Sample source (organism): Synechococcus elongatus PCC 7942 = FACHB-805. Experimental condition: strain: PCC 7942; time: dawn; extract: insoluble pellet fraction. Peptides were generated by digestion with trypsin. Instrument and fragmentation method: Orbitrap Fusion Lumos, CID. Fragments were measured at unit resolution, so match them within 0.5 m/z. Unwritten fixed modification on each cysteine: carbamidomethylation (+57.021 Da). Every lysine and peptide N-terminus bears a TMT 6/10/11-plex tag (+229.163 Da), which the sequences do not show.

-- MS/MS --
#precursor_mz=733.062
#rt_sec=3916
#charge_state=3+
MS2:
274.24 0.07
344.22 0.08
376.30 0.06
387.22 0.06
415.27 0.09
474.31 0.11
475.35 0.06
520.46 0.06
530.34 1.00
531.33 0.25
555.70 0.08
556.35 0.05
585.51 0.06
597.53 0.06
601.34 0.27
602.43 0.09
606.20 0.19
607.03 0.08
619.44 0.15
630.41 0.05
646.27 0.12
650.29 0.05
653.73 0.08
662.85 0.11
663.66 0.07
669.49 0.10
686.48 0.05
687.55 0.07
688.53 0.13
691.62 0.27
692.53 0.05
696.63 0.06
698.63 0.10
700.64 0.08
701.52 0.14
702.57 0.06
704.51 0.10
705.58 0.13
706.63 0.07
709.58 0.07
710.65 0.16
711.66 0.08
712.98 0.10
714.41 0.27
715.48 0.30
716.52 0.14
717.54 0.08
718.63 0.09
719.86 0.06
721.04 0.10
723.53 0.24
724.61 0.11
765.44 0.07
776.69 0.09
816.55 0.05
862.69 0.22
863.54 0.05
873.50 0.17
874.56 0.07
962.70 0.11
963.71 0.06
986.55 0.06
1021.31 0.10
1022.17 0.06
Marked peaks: 274.24 is y2, 474.31 is y4, 646.27 is y6, 816.55 is y8, 873.50 is y9, 986.55 is y10, 520.46 is b4 2+, 662.85 is b7 2+, 691.62 is b8 2+, 776.69 is b10 2+, 862.69 is b12 2+, 962.70 is b14 2+, 688.53 is a2, 874.56 is y9 M+1
Interpretation: KECYATIGAVGN(+0.98)AEVR
Probability: 95%
Share of listed intensity explained: 21%
Backbone bonds with an ion: 7 of 15
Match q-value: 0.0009
Residues whose order the peaks leave open: K1-Y4, A5-T6, A9-V10, G11-N12, A13-E14, V15-R16